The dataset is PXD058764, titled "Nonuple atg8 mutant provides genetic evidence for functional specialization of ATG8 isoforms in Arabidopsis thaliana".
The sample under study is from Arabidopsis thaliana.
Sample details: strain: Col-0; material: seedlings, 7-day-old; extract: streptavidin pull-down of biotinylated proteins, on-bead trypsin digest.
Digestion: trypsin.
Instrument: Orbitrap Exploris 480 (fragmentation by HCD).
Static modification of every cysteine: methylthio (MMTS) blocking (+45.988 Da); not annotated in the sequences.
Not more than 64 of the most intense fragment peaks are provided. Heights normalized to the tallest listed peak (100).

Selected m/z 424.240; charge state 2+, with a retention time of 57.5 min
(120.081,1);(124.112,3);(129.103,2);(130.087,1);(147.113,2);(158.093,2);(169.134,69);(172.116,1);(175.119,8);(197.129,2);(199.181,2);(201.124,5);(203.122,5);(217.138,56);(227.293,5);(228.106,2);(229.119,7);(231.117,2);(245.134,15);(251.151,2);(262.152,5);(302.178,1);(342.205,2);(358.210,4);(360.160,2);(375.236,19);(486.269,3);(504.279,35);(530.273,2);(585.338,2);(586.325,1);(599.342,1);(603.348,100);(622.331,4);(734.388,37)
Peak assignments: 603.348 = y5; 217.138 = a2; 734.388 = y6; 504.279 = y4; 375.236 = y3; 245.134 = b2; 175.119 = y1; 229.119 = internal VE; 203.122 = internal MV-CO; 262.152 = y2; 201.124 = internal LS; 358.210 = y3-NH3; 486.269 = y4-H2O; 158.093 = y1-NH3; 360.160 = internal MVE; 585.338 = y5-H2O; 342.205 = internal VEL; 231.117 = internal MV; 302.178 = y5^2+; 586.325 = b5
Putative IDs:
* LMVELSR [99%]
Modified residues: none
Molecular formula: C36H66N10O11S
Share of listed intensity explained: 76%
Bond coverage: 6 of 6
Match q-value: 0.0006
Neutral mass: 846.465 Da
Order not shown by the fragments: none